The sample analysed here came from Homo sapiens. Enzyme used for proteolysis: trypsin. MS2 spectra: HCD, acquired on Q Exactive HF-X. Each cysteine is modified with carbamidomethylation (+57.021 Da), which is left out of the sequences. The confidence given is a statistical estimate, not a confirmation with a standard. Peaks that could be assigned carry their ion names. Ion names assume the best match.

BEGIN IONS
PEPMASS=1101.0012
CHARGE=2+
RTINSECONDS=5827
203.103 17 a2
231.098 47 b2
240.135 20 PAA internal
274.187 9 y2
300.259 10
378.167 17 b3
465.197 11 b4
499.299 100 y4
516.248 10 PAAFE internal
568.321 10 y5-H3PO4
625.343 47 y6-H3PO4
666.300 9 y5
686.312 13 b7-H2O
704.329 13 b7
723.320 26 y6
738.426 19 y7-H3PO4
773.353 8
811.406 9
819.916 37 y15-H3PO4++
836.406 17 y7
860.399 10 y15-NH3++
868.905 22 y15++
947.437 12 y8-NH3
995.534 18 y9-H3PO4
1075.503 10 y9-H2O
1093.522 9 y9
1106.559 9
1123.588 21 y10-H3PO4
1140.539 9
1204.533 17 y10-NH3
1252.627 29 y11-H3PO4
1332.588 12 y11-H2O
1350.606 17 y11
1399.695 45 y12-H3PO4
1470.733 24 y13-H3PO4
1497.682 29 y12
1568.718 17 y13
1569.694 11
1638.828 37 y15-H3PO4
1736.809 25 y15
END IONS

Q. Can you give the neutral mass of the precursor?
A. 2199.988 Da, calculated as (m/z − 1.00728) × 2.

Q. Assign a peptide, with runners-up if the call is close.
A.
* TEFSPAAFEQEQLGS[Phospho]PQVR, probability 0.99

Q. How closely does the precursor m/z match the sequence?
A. The calculated m/z comes out at 1100.9992, for an error of +1.8 ppm.

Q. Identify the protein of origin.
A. Mastermind-like protein 1 (MAML1, Q92585), residues 300 to 318.

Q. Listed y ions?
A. y2, y4, y5, y6, y7, y9, y11, y12, y13 and y15.